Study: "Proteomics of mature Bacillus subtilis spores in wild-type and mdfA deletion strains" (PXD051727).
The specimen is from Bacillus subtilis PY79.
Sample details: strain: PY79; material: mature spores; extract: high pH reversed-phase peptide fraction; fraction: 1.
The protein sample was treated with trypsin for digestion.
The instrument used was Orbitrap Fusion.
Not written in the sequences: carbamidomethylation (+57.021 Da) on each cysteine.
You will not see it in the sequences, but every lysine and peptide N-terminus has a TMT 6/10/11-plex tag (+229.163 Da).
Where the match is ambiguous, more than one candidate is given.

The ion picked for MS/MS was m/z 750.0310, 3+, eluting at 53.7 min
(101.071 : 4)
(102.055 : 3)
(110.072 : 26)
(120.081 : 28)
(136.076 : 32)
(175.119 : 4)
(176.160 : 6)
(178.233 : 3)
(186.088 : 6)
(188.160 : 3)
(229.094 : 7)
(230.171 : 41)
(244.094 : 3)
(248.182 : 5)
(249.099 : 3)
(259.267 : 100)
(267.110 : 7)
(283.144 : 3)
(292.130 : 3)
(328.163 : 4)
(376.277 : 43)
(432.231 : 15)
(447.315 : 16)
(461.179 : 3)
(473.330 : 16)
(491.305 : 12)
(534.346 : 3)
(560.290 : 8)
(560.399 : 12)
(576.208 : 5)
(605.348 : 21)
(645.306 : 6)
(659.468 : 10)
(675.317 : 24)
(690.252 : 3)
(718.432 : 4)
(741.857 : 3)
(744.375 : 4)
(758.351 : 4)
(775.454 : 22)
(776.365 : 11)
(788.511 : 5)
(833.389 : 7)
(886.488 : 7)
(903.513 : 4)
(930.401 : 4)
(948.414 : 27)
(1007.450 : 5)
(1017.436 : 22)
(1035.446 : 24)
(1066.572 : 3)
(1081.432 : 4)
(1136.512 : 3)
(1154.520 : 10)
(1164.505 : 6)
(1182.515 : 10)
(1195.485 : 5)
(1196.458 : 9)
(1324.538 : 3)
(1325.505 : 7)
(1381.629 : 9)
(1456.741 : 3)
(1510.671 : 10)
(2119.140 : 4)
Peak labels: Imm-Q (101.071) | Imm-F (120.081) | Imm-Y (136.076) | int. QG (186.088) | whole tag (230.171) | int. DQ (244.094) | int. YQ (292.130) | y(1) (376.277) | b(2) (432.231) | y(2) (491.305) | b(3) (560.290) | y(3) (605.348) | b(4) (675.317) | y(4) (718.432) | b(5)-H2O (758.351) | y(5) (775.454) | b(5) (776.365) | b(6) (833.389) | y(6)-NH3 (886.488) | y(6) (903.513) | b(7)-H2O (930.401) | b(7) (948.414) | a(8) (1007.450) | b(8)-H2O (1017.436) | b(8) (1035.446) | y(7) (1066.572) | a(9) (1154.520) | b(9)-H2O (1164.505) | b(9) (1182.515)
Leading candidate: SDQDTGN(+0.98)SFYQGLNDK 0.99
Error: +0.6 ppm
Explained intensity: 57%
Cleavages seen: 14 of 15
Protein match: Oligopeptidase PepF (pepF, O31605)